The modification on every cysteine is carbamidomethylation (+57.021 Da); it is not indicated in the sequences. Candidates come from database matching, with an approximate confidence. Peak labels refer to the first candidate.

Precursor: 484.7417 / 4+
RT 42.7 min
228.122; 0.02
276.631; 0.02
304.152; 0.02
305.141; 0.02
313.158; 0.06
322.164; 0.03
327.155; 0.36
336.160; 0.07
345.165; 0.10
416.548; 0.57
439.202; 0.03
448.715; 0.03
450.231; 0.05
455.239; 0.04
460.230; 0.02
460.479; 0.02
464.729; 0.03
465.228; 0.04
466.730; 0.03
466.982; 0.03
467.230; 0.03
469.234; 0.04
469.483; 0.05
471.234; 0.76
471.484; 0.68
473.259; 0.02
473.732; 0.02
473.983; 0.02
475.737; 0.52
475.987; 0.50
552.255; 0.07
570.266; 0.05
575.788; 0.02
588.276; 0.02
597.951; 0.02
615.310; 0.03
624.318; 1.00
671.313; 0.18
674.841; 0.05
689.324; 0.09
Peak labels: y11(2+) at 575.788, y12(2+) at 624.318, y12(3+) at 416.548, y13(2+) at 674.841, y13(3+) at 450.231, b5 at 588.276, b6 at 689.324, b6(2+) at 345.165, y9-18(2+) at 439.202, y12-18(2+) at 615.310, b5-18 at 570.266, b6-18 at 671.313, b6-18(2+) at 336.160
Top hit: ENRTSTPVRSPGGSTMMK - possible, 60%

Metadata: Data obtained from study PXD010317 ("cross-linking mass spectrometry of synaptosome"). Biological source: Mus musculus. Sample details: run type: fraction series; strain: C57BL/6; material: cerebellum; extract: synaptosome fraction; treatment: DSSO cross-linking; fraction: SCX fraction 19. For digestion, trypsin was used. Setup: LTQ Orbitrap Elite, CID.